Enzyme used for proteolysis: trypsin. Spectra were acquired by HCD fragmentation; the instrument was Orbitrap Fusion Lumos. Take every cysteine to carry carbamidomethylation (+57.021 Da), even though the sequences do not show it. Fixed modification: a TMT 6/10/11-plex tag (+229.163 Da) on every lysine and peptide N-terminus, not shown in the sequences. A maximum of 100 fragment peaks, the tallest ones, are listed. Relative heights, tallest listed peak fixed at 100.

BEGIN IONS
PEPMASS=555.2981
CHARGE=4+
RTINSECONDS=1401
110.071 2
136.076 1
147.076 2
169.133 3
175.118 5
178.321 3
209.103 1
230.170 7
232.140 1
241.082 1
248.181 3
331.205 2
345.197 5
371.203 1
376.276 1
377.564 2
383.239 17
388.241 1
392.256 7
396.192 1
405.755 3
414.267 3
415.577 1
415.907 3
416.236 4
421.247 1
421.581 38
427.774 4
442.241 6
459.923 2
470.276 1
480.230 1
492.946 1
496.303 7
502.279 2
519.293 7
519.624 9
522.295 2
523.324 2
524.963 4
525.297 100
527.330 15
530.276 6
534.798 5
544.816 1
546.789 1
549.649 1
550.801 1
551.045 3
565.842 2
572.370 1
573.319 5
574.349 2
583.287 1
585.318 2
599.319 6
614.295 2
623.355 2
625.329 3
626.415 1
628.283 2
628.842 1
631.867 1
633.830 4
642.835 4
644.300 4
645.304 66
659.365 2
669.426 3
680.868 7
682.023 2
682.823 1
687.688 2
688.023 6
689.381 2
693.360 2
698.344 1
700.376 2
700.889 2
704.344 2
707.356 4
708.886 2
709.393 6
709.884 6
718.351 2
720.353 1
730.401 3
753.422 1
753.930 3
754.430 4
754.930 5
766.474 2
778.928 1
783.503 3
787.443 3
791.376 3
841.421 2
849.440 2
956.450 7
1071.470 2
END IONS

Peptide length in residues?
16 residues long.

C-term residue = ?
It is arginine (R).

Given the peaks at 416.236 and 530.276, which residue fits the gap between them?
It works out to 114.040, which fits asparagine (N) (residue mass 114.043).

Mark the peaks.
175.118 y1 | 783.503 y5 | 392.256 y5²⁺ | 427.774 y6²⁺ | 496.303 y7²⁺ | 331.205 y7³⁺ | 574.349 y8²⁺ | 383.239 y8³⁺ | 631.867 y9²⁺ | 421.581 y9³⁺ | 689.381 y10²⁺ | 459.923 y10³⁺ | 492.946 y11³⁺ | 787.443 y12²⁺ | 525.297 y12³⁺ | 625.329 y15³⁺ | 345.197 b1 | 416.236 b2 | 530.276 b3 | 645.304 b4 | 841.421 b6 | 956.450 b7 | 1071.470 b8 | 614.295 b9²⁺ | 682.823 b10²⁺ | 682.023 b15³⁺ | 572.370 y3-NH3 | 669.426 y4-NH3 | 766.474 y5-NH3 | 565.842 y8-NH3²⁺ | 623.355 y9-NH3²⁺ | 680.868 y10-NH3²⁺ | 730.401 y11-NH3²⁺ | 778.928 y12-NH3²⁺ | 628.283 b4-NH3 | 388.241 a2 | 502.279 a3 | 550.801 parent-H2O⁴⁺ | 551.045 parent-NH3⁴⁺ | 209.103 int HA | 480.230 int DRHA | 583.287 int PVDDR | 110.071 imm(H) | 230.170 cleaved tag

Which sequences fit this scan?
{"DANDPVDDRHAPPGKR": "99%"}

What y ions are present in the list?
y1, y5, y6, y7, y8, y9, y10, y11, y12 and y15.

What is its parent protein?
Pre-mRNA-processing factor 6 (PRPF6, O94906), residues 39 to 54.